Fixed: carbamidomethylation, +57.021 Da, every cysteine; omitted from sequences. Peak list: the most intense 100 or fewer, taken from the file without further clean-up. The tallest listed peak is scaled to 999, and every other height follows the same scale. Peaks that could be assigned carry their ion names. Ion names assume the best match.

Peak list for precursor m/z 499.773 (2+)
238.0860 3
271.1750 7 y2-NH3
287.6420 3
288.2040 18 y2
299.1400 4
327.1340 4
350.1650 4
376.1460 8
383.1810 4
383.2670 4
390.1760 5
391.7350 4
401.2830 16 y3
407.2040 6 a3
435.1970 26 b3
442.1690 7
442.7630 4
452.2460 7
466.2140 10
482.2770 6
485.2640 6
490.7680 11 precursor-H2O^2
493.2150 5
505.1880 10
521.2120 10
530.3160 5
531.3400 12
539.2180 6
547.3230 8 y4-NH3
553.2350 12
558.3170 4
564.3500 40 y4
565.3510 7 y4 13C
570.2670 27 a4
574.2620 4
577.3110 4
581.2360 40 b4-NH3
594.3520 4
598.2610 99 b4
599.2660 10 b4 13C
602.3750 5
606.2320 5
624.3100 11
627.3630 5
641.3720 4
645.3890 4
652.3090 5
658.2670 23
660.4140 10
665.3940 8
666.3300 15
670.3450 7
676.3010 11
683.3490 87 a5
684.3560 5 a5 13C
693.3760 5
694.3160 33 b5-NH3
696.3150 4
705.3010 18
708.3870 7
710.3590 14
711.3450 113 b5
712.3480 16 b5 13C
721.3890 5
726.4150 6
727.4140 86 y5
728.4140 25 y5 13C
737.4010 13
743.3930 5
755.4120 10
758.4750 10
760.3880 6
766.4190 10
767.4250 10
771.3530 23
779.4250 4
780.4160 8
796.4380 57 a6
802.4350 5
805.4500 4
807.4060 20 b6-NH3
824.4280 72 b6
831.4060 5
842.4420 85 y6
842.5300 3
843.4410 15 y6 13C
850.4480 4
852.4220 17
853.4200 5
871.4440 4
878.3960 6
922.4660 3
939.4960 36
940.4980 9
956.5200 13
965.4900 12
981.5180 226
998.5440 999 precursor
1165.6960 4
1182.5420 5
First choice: RDYYLIR (confidence 99%)
Elemental formula: C46H71N13O12 | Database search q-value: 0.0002 | Neutral mass: 997.531 Da

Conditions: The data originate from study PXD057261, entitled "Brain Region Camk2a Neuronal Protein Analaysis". The sample derives from Mus musculus. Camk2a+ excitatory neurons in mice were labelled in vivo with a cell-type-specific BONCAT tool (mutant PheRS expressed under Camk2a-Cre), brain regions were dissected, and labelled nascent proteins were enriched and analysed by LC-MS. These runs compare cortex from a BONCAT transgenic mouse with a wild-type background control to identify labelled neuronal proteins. Brain tissue sonicated in urea/SDS lysis buffer, lipid and nucleic acid removal, pre-clearing, enrichment of azide-labelled proteins on DBCO agarose beads, digestion, desalting; nanoElute C18 25 cm, 32 min gradient, timsTOF Pro DDA-PASEF. The sample: extract: BONCAT-labelled protein enrichment (DBCO beads). Proteolysis: trypsin. Note that the instrument was timsTOF Pro.